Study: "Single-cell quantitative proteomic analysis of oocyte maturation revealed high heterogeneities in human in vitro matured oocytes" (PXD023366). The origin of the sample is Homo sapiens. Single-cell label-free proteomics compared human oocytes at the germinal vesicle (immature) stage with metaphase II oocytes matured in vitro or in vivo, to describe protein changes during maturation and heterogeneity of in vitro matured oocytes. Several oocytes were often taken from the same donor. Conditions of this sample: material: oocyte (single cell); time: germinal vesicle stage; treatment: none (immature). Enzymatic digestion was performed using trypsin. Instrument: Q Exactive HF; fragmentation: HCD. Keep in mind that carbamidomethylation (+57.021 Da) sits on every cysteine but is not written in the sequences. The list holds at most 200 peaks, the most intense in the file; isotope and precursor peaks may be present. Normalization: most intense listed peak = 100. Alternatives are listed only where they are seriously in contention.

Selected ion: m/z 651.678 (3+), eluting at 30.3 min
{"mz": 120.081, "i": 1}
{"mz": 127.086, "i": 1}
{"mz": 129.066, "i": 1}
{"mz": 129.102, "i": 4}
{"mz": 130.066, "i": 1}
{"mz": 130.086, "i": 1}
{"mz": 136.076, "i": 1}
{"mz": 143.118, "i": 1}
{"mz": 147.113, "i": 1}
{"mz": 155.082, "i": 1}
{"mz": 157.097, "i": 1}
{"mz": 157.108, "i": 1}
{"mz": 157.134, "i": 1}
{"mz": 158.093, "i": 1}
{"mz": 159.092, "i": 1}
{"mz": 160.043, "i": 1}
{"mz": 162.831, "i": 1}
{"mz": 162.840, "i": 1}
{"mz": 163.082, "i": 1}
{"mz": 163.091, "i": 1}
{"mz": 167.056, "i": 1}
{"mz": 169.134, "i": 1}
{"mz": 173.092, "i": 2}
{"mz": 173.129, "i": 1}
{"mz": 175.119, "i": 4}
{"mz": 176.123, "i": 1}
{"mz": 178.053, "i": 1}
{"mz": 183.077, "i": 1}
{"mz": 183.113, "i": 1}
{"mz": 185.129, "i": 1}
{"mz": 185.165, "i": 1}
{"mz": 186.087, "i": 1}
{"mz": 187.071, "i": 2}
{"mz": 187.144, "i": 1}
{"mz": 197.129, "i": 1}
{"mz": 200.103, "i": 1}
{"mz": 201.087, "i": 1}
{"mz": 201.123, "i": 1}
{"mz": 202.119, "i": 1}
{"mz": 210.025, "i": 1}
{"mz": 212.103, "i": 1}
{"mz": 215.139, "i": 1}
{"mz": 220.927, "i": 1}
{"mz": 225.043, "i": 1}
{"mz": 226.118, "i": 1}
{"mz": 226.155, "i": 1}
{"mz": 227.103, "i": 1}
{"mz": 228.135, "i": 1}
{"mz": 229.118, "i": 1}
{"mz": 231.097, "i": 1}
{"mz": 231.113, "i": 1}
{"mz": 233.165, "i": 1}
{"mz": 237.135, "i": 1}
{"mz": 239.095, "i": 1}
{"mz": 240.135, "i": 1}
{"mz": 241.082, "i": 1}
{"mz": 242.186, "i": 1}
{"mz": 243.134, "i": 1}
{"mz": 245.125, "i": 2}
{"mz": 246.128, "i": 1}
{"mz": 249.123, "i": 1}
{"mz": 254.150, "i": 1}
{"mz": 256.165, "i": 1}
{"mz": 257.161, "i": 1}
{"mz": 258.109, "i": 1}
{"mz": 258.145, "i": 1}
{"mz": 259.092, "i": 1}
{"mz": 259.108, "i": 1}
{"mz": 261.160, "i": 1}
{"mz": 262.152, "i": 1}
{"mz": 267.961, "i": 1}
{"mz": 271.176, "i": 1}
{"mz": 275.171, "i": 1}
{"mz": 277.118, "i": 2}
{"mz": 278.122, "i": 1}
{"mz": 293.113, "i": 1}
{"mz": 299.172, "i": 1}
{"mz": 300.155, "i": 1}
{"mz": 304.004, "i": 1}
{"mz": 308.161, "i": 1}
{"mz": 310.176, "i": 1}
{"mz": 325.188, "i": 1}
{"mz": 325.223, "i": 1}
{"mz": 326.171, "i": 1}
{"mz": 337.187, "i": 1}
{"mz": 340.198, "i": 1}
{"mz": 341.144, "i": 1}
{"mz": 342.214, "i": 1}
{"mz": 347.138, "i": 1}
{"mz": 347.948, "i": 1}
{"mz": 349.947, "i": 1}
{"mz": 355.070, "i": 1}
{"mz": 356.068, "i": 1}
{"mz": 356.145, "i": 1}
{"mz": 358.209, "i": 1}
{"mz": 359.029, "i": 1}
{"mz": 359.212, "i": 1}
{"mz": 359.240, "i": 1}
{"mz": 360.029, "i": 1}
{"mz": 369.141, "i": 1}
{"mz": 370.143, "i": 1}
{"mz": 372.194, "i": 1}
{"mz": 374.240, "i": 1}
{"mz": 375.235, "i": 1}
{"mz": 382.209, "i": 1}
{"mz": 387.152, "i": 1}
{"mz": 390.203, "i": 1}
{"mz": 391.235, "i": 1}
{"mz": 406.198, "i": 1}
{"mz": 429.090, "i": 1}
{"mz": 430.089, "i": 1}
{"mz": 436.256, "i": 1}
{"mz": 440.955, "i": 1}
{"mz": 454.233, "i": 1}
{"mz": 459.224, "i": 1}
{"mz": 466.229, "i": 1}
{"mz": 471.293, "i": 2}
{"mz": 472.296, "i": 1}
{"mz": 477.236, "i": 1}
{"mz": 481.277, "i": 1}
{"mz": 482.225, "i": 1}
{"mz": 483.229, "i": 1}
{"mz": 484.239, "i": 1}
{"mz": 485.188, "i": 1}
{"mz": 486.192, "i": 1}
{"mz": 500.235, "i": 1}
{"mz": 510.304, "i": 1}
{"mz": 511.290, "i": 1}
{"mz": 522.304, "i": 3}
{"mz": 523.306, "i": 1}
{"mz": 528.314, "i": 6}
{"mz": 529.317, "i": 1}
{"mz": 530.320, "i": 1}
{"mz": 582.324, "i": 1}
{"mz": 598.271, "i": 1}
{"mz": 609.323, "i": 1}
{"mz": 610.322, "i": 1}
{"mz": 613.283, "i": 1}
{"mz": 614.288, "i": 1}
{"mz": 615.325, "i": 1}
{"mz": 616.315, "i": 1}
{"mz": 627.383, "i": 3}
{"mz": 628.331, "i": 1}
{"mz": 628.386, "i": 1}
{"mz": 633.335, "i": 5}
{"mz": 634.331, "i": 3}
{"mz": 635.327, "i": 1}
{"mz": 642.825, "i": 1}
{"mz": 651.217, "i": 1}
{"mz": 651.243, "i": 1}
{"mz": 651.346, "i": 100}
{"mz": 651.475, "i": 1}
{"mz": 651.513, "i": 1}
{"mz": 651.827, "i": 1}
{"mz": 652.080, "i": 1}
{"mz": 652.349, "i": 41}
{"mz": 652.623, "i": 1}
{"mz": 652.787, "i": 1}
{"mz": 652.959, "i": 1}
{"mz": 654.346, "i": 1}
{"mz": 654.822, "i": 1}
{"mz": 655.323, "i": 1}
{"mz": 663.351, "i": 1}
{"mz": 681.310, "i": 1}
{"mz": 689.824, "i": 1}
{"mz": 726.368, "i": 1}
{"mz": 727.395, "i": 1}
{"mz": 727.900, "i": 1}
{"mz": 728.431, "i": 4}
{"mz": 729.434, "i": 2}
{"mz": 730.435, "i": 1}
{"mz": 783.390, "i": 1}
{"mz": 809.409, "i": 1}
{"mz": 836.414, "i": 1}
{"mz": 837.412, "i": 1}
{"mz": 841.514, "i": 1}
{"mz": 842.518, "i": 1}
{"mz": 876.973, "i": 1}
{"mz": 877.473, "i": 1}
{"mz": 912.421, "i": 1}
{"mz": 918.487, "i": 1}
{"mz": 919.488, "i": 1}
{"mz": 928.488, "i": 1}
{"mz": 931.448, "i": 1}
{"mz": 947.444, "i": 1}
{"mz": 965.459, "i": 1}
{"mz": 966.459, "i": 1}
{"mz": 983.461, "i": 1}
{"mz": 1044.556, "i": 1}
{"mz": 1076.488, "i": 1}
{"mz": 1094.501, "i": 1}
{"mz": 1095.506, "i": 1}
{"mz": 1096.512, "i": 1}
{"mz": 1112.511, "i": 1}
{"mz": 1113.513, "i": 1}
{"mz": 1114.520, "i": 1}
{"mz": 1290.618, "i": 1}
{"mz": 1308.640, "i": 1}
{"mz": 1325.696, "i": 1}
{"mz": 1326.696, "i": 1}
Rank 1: EAGELKPEEEITVGPVQK
Match confidence: 0.99
Modified residues: none; Elemental formula: C85H141N21O31; Monoisotopic mass: 1952.0102 Da; Share of listed intensity explained: 19%; Backbone bonds with an ion: 14 of 17; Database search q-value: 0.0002; Protein's organism: Homo sapiens; Observed mass: 1952.012 Da; Residues whose order the peaks leave open: E1-A2, P7-E9
Annotation: {"129.102": "y1-H2O", "130.086": "y1-NH3", "147.113": "y1", "173.092": "a2", "183.077": "b2-H2O", "201.087": "b2", "254.150": "int(VGP)", "257.161": "y2-H2O", "258.109": "b3", "258.145": "y2-NH3", "275.171": "y2", "300.155": "int(GEL)", "325.188": "int(PVQ)", "356.145": "int(PEE)", "369.141": "b4-H2O", "370.143": "b4-H2O isotope", "374.240": "y3", "382.209": "int(GPVQ)", "387.152": "b4", "471.293": "y4", "472.296": "y4 isotope", "482.225": "b5-H2O", "483.229": "b5-H2O isotope", "484.239": "int(KPEE)", "485.188": "int(PEEE)", "486.192": "int(PEEE) isotope", "500.235": "b5", "511.290": "y5-NH3", "528.314": "y5", "529.317": "y5 isotope", "530.320": "y5 2nd isotope", "598.271": "int(PEEEI)", "610.322": "b6-H2O", "627.383": "y6", "628.331": "b6", "628.386": "y6 isotope", "654.346": "y12-H2O++", "654.822": "b12-H2O++", "655.323": "b12-H2O++ isotope", "663.351": "y12++", "727.395": "y13++", "727.900": "y13++ isotope", "728.431": "y7", "729.434": "y7 isotope", "730.435": "y7 2nd isotope", "836.414": "b8-H2O", "837.412": "b8-H2O isotope", "841.514": "y8", "842.518": "y8 isotope", "876.973": "y16++", "877.473": "y16++ isotope", "965.459": "b9-H2O", "966.459": "b9-H2O isotope", "983.461": "b9", "1094.501": "b10-H2O", "1095.506": "b10-H2O isotope", "1096.512": "b10-H2O 2nd isotope", "1112.511": "b10", "1113.513": "b10 isotope", "1114.520": "b10 2nd isotope", "1308.640": "b12-H2O", "1325.696": "y12", "1326.696": "y12 isotope"}